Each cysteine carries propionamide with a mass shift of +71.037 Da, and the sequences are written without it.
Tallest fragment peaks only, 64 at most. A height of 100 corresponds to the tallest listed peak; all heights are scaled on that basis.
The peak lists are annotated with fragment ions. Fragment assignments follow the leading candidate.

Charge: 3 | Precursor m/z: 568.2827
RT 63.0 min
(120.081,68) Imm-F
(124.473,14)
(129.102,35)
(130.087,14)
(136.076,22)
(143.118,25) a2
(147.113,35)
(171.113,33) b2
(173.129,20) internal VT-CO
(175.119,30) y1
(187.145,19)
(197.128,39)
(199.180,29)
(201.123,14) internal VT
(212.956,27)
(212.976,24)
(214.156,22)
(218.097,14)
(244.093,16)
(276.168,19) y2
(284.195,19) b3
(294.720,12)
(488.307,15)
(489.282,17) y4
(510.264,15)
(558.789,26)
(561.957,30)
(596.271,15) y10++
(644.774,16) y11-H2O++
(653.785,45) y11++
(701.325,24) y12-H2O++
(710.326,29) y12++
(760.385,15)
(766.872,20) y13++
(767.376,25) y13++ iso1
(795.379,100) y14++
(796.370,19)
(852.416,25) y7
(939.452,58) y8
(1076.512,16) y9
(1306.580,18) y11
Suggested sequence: LGLLDN(deam)HSSEFNVTR, 0.98
Modified residues: deamidation on N6; Calculated monoisotopic mass: 1701.8322 Da; Precursor error: -3.5 ppm; Cleavages seen: 11 of 14; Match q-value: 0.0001; Observed mass: 1701.826 Da

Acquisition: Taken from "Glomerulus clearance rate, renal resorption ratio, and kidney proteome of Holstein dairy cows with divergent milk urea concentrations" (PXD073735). Organism of origin: Bos taurus. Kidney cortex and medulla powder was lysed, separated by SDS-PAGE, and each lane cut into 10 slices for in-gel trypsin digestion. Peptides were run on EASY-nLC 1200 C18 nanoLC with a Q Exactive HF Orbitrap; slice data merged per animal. Sample details: strain: German Holstein; material: kidney cortex and medulla; medium: total mixed ration, 15% crude protein. The protease here was trypsin. Spectrometer: Q Exactive HF.